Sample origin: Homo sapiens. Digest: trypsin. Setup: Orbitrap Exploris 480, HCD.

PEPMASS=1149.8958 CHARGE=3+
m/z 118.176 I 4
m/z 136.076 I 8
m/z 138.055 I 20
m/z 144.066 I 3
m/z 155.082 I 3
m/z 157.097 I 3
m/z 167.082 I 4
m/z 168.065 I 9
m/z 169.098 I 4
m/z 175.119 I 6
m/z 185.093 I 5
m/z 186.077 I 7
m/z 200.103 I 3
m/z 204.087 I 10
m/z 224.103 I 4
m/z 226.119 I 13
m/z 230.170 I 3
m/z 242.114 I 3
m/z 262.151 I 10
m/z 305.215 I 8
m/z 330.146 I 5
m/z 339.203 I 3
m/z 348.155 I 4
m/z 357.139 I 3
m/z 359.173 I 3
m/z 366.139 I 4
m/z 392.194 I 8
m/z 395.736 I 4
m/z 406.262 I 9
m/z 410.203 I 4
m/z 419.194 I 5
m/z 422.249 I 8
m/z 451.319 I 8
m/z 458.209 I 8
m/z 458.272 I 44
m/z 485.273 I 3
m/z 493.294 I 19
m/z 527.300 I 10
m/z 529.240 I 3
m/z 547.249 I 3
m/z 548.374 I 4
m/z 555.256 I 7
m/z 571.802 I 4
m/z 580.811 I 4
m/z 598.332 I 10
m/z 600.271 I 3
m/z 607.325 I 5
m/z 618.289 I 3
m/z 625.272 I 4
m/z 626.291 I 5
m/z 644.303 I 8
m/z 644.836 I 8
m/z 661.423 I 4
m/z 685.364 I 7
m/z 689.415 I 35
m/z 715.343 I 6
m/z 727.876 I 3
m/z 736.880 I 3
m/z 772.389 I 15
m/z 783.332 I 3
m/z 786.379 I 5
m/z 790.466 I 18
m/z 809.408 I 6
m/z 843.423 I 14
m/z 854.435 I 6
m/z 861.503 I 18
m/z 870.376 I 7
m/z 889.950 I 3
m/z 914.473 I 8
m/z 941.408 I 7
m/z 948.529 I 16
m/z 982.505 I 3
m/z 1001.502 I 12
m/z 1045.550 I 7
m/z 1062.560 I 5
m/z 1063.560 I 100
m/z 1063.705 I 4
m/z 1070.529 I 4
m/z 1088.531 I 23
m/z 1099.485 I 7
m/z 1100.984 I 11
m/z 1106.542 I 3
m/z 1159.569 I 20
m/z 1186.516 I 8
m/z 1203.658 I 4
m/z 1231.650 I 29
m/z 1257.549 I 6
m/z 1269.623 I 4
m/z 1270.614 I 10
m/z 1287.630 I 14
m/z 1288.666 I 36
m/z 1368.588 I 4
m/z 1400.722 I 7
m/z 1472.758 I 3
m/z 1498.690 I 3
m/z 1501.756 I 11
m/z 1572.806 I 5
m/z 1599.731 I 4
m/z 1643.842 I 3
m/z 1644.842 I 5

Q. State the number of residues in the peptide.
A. The peptide has 33 residues.

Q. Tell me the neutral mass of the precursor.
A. The neutral mass is 3446.666 Da, from (m/z − 1.00728) × 3.

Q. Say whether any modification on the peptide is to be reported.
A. Yes. Reportable: a TMTpro tag on the N-terminus and phosphorylation on S29.

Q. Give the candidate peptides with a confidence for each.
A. (+304.21)-TSPVTASDPAGPSYAAATLQASSAASSAS(+79.97)PVSR
Confidence in the match: near certain, 99%

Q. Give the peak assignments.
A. 175.119 [y1] | 262.151 [y2] | 458.272 [y4] | 625.272 [y5] | 783.332 [y7] | 870.376 [y8] | 941.408 [y9] | 1099.485 [y11] | 1186.516 [y12] | 1257.549 [y13] | 1498.690 [y15] | 1599.731 [y16] | 406.262 [b1] | 493.294 [b2] | 689.415 [b4] | 790.466 [b5] | 861.503 [b6] | 948.529 [b7] | 1063.560 [b8] | 1231.650 [b10] | 1288.666 [b11] | 1472.758 [b13] | 527.300 [y5-H3PO4] | 598.332 [y6-H3PO4] | 685.364 [y7-H3PO4] | 772.389 [y8-H3PO4] | 843.423 [y9-H3PO4] | 914.473 [y10-H3PO4] | 1001.502 [y11-H3PO4] | 1088.531 [y12-H3PO4] | 1159.569 [y13-H3PO4] | 1287.630 [y14-H3PO4] | 1368.588 [y14-NH3] | 1400.722 [y15-H3PO4] | 1501.756 [y16-H3PO4] | 1572.806 [y17-H3PO4] | 1643.842 [y18-H3PO4] | 1045.550 [b8-H2O] | 661.423 [a4] | 1203.658 [a10] | 155.082 [int. GP] | 157.097 [int. SP-CO] | 167.082 [int. SP-H2O] | 169.098 [int. PA] | 185.093 [int. SP] | 200.103 [int. QA] | 224.103 [int. GPS-H2O] | 226.119 [int. PAG] | 242.114 [int. GPS] | 330.146 [int. PSY-H2O] | 348.155 [int. PSY] | 410.203 [int. PAGPS] | 419.194 [int. PSYA] | 136.076 [immonium Y] | 305.215 [whole tag] | 1644.842 [y18-H3PO4 13C]

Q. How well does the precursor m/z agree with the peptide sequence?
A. Error +3.7 ppm vs. calculated m/z 1149.8915.